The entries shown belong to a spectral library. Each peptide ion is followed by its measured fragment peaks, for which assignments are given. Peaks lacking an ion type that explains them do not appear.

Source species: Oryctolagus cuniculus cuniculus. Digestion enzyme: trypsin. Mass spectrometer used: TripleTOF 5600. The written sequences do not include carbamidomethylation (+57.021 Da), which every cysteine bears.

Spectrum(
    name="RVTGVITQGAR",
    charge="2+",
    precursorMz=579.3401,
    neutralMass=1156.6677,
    mzs=np.array([112.088, 175.119, 239.146, 513.319, 532.286, 570.343, 570.824, 626.394, 709.431, 902.505, 912.528, 1001.555]),
    intensities=np.array([16.9, 16.9, 25.3, 54.4, 32.1, 20.3, 84.5, 67.6, 25.3, 100.0, 30.4, 79.2]),
    assignment=["imm(R-NH3)", "y1+", "b2-NH3+", "b5+", "y5+", "precursor-H2O++", "precursor-NH3++", "b6+", "b7-H2O+", "y9+", "b9+", "y10+"]
)
How sure: 0.99

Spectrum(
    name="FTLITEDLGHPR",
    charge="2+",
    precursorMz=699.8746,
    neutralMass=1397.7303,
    mzs=np.array([110.073, 120.081, 175.118, 231.113, 272.170, 344.191, 466.247, 579.331, 823.407, 924.459]),
    intensities=np.array([100.0, 58.5, 63.6, 47.8, 35.6, 78.0, 60.1, 59.3, 56.1, 98.8]),
    assignment=["imm(H)", "imm(F)", "y1+", "b2-H2O+", "y2+", "b3-H2O+", "y4+", "y5+", "y7+", "y8+"]
)
How sure: 0.99

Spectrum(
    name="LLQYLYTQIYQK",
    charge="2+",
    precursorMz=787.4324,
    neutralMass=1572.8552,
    mzs=np.array([101.069, 129.100, 136.076, 199.179, 227.173, 258.146, 355.233, 375.162, 393.175, 405.214, 438.232, 506.256, 551.318, 780.418, 943.484, 1056.558, 1219.628]),
    intensities=np.array([64.4, 41.6, 100.0, 67.8, 75.1, 47.2, 64.8, 56.0, 39.3, 56.7, 96.6, 30.1, 47.7, 47.2, 85.1, 27.2, 38.0]),
    assignment=["imm(Q)", "y1-H2O+", "imm(Y)", "a2+", "b2+", "y2-NH3+", "b3+", "YTQ-H2O internal", "YTQ internal", "LQY internal", "y3+", "LYTQ internal", "y4+", "y6+", "y7+", "y8+", "y9+"]
)
How sure: 0.99